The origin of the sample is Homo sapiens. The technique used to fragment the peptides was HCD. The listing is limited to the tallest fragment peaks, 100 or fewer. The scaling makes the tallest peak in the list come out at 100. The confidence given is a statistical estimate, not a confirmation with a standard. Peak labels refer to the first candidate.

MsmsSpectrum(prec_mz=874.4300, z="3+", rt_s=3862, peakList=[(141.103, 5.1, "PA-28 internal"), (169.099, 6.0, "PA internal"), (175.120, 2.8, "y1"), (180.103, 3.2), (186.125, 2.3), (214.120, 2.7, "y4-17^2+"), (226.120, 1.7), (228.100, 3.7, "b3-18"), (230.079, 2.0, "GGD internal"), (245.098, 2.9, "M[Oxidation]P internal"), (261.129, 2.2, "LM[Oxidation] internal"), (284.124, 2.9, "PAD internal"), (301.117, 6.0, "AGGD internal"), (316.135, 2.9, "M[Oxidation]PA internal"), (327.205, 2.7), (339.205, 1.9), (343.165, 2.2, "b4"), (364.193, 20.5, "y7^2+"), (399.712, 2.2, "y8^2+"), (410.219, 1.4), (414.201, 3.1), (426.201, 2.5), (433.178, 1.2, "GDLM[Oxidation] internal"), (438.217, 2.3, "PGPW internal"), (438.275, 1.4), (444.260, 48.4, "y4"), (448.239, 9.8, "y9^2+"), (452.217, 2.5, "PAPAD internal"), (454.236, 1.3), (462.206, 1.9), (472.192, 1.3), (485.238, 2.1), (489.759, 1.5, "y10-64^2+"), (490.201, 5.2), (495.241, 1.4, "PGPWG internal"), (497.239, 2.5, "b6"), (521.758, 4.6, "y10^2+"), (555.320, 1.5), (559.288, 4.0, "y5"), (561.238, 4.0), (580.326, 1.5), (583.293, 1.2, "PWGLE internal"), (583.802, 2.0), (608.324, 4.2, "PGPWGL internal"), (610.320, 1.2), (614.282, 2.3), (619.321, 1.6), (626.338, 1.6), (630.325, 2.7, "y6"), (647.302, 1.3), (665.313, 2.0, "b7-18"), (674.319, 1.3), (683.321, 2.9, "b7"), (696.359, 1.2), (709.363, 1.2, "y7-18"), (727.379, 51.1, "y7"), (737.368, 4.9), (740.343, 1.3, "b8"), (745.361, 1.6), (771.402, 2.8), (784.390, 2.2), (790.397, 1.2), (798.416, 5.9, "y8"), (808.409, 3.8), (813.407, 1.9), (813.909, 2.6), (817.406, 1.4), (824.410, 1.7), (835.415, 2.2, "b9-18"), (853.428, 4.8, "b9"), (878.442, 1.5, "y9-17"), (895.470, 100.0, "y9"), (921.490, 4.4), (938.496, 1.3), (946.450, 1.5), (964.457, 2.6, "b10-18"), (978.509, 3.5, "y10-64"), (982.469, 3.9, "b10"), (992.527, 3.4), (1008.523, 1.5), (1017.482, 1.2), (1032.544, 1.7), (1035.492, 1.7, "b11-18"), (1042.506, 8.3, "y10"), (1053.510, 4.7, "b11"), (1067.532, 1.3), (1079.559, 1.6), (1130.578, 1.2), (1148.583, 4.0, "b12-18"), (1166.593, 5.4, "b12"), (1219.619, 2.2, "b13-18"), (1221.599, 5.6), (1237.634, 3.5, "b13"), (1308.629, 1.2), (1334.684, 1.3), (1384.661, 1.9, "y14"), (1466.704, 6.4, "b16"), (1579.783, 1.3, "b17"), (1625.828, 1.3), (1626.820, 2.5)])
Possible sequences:
- ASSPGPWGLEALAGGDLM[Oxidation]PAPADPTAR (0.99)
Modified residues: oxidation on M18
Calculated monoisotopic mass: 2620.2592 Da
Mass error: +3.4 ppm
Intensity explained: 78%
Cleavages seen: 18 of 26
From protein: F-BAR domain only protein 1 (FCHO1, O14526)
Location: 528-554